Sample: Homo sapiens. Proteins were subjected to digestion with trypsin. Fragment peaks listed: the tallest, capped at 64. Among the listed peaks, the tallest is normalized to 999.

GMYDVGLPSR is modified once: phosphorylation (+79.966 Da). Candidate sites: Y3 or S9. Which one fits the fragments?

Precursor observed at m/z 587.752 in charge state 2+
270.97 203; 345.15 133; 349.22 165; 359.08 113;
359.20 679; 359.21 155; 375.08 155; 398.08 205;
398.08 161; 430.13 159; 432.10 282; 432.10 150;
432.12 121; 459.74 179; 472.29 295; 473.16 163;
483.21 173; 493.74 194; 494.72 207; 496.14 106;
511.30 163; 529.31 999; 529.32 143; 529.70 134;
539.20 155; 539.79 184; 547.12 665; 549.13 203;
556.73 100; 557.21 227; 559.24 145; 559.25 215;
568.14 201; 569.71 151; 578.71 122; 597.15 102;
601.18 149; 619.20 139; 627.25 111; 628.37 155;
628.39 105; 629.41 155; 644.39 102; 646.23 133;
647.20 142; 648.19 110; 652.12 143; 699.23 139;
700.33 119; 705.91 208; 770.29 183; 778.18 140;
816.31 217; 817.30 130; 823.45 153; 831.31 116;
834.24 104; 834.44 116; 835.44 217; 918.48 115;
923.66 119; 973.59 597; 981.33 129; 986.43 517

It is on Y3, making the peptide GMY[Phospho]DVGLPSR. Y3, not S9, is consistent with y_3 at 359.20, y_5 at 529.31 and b_4 at 547.12.

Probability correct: 99%
Peaks accounted for: 359.20 is y_3 | 432.10 is b_3 | 472.29 is y_4 | 511.30 is y_5-H2O | 529.31 is y_5 | 547.12 is b_4 | 559.24 is y_9++ | 986.43 is y_8